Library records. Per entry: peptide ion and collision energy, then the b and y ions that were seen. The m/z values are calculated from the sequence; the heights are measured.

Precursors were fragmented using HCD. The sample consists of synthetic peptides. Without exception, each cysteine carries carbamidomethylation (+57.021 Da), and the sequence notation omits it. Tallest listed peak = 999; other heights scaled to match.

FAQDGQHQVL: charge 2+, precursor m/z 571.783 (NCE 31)
#1 219.113 [999] = b2
#2 796.395 [929] = y7
#3 995.490 [579] = y9
#4 496.288 [519] = y4
#5 681.368 [390] = y6
#6 924.453 [390] = y8
#7 912.396 [380] = b8
#8 456.702 [370] = b8(2+)
#9 132.102 [340] = y1
#10 347.171 [250] = b3
#11 784.337 [240] = b7
#12 231.170 [170] = y2
#13 1011.464 [150] = b9
#14 462.730 [110] = y8(2+)
#15 462.198 [100] = b4

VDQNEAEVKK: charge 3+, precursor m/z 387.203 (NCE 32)
#1 275.208 [999] = y2
#2 147.113 [915] = y1
#3 817.441 [789] = y7
#4 574.356 [768] = y5
#5 374.276 [568] = y3
#6 703.398 [463] = y6
#7 215.103 [442] = b2
#8 503.319 [389] = y4
#9 530.767 [158] = y9(2+)
#10 287.682 [147] = y5(2+)
#11 187.642 [126] = y3(2+)
#12 457.204 [126] = b4
#13 409.224 [105] = y7(2+)

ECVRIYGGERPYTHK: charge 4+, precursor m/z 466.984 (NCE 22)
#1 522.765 [999] = y9(2+)
#2 492.928 [390] = y12(3+)
#3 604.296 [300] = y10(2+)
#4 525.951 [200] = y13(3+)
#5 494.254 [70] = y8(2+)
#6 403.200 [50] = y10(3+)
#7 660.838 [50] = y11(2+)
#8 579.295 [40] = y14(3+)
#9 147.113 [30] = y1
#10 573.607 [30] = b14(3+)
#11 348.846 [20] = y9(3+)
#12 290.081 [10] = b2
#13 610.796 [10] = b10(2+)

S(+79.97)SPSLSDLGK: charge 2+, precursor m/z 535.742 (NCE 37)
#1 719.393 [999] = y7
#2 408.727 [539] = y8(2+)
#3 317.218 [529] = y3
#4 204.134 [390] = y2
#5 519.277 [390] = y5
#6 147.113 [340] = y1
#7 632.361 [310] = y6
#8 816.446 [300] = y8
#9 432.245 [120] = y4
#10 903.478 [30] = y9
#11 352.090 [10] = b3

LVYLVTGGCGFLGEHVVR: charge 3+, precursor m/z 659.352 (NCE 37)
#1 696.379 [999] = y6
#2 213.160 [779] = b2
#3 809.463 [729] = y7
#4 376.223 [599] = b3
#5 1013.553 [579] = y9
#6 510.315 [420] = y4
#7 175.119 [300] = y1
#8 1287.626 [300] = y12
#9 694.841 [240] = y13(2+)
#10 1388.674 [240] = y13
#11 956.531 [230] = y8
#12 274.187 [180] = y2
#13 373.256 [170] = y3
#14 644.317 [160] = y12(2+)
#15 1230.605 [150] = y11
#16 639.357 [130] = y5
#17 1173.583 [120] = y10
#18 587.295 [100] = y10(2+)
#19 489.307 [90] = b4
#20 615.806 [80] = y11(2+)
#21 478.769 [60] = y8(2+)
#22 1487.742 [60] = y14
#23 405.235 [50] = y7(2+)
#24 507.280 [50] = y9(2+)
#25 348.693 [40] = y6(2+)
#26 744.375 [40] = y14(2+)
#27 255.661 [20] = y4(2+)
#28 800.917 [10] = y15(2+)

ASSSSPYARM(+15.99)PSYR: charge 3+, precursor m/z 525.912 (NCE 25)
#1 709.330 [999] = y12(2+)
#2 578.782 [579] = y9(2+)
#3 665.814 [390] = y11(2+)
#4 622.298 [300] = y10(2+)
#5 752.846 [220] = y13(2+)
#6 159.076 [210] = b2
#7 530.256 [30] = y8(2+)
#8 448.724 [20] = y7(2+)
#9 413.205 [10] = y6(2+)
#10 420.173 [10] = b5
#11 522.267 [10] = y4

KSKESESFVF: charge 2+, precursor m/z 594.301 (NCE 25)
#1 511.761 [999] = b9(2+)
#2 923.447 [639] = b8
#3 462.227 [400] = b8(2+)
#4 1022.515 [380] = b9
#5 166.086 [310] = y1
#6 265.155 [270] = y2
#7 689.346 [100] = b6
#8 776.378 [100] = b7
#9 1059.499 [60] = y9
#10 473.272 [40] = b4
#11 560.304 [30] = b5
#12 216.134 [20] = b2
#13 344.229 [20] = b3
#14 499.255 [10] = y4

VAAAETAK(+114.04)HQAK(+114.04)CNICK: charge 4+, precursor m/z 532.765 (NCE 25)
#1 653.316 [999] = y15(3+)
#2 676.995 [569] = y16(3+)
#3 171.113 [240] = b2
#4 629.637 [240] = y14(3+)
#5 843.912 [130] = y12(2+)
#6 532.263 [90] = b13(3+)
#7 908.433 [90] = y13(2+)
#8 605.958 [60] = y13(3+)
#9 636.800 [60] = y9(2+)
#10 793.388 [60] = y11(2+)
#11 943.952 [50] = y14(2+)
#12 147.113 [40] = y1
#13 420.228 [40] = y3
#14 694.301 [40] = y5
#15 757.869 [40] = y10(2+)
#16 242.150 [30] = b3
#17 529.261 [30] = y11(3+)
#18 562.944 [30] = y12(3+)
#19 307.143 [20] = y2
#20 504.242 [20] = y7(2+)
#21 936.439 [20] = y6

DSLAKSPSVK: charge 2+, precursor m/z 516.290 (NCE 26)
#1 517.298 [999] = y5
#2 716.430 [989] = y7
#3 458.777 [759] = y9(2+)
#4 415.261 [689] = y8(2+)
#5 645.393 [679] = y6
#6 147.113 [460] = y1
#7 316.150 [380] = b3
#8 387.187 [340] = b4
#9 885.468 [280] = b9
#10 203.066 [180] = b2
#11 430.266 [170] = y4
#12 829.514 [150] = y8
#13 786.399 [140] = b8
#14 358.719 [110] = y7(2+)
#15 602.314 [110] = b6
#16 246.181 [80] = y2
#17 515.282 [60] = b5
#18 323.200 [30] = y6(2+)
#19 333.213 [20] = y3
#20 393.703 [10] = b8(2+)

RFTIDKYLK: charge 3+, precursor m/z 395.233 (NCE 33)
#1 405.224 [999] = b3
#2 633.336 [410] = b5
#3 147.113 [380] = y1
#4 304.177 [380] = b2
#5 423.260 [310] = y3
#6 260.197 [250] = y2
#7 518.309 [200] = b4
#8 666.382 [200] = y5
#9 276.181 [170] = y4(2+)
#10 761.430 [140] = b6
#11 551.355 [120] = y4
#12 462.751 [110] = b7(2+)
#13 333.695 [30] = y5(2+)
#14 779.466 [20] = y6
#15 212.134 [10] = y3(2+)
#16 381.219 [10] = b6(2+)
#17 924.494 [10] = b7

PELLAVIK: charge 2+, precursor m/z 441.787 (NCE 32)
#1 227.103 [999] = b2
#2 656.471 [776] = y6
#3 147.113 [733] = y1
#4 785.513 [712] = y7
#5 524.308 [606] = b5
#6 260.197 [563] = y2
#7 340.187 [553] = b3
#8 543.386 [298] = y5
#9 430.302 [266] = y4
#10 623.376 [234] = b6
#11 359.265 [223] = y3
#12 453.271 [202] = b4

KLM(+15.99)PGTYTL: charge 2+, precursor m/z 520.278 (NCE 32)
#1 233.150 [999] = y2
#2 132.102 [929] = y1
#3 807.407 [829] = b7
#4 644.344 [689] = b6
#5 389.222 [649] = b3
#6 651.335 [340] = y6
#7 908.455 [280] = b8
#8 454.731 [130] = b8(2+)
#9 543.296 [90] = b5
#10 242.186 [50] = b2
#11 322.675 [50] = b6(2+)
#12 272.152 [30] = b5(2+)
#13 396.213 [20] = y3

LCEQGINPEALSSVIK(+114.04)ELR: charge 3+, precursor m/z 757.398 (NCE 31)
#1 1045.600 [999] = y8
#2 772.468 [659] = y5
#3 728.412 [639] = y12(2+)
#4 958.568 [569] = y7
#5 274.122 [529] = b2
#6 1158.684 [440] = y9
#7 815.372 [420] = b7
#8 659.383 [390] = y4
#9 701.329 [360] = b6
#10 1229.721 [350] = y10
#11 871.536 [320] = y6
#12 785.433 [280] = y13(2+)
#13 999.037 [220] = y17(2+)
#14 934.515 [210] = y16(2+)
#15 1455.817 [210] = y12
#16 417.246 [200] = y3
#17 1112.504 [190] = b10
#18 403.165 [180] = b3
#19 588.245 [170] = b5
#20 175.119 [150] = y1
#21 288.203 [140] = y2
#22 531.223 [120] = b4
#23 870.486 [110] = y15(2+)
#24 523.304 [80] = y8(2+)
#25 679.886 [80] = y11(2+)
#26 386.737 [70] = y5(2+)
#27 1569.859 [70] = y13
#28 579.846 [50] = y9(2+)
#29 1358.764 [50] = y11
#30 436.272 [30] = y6(2+)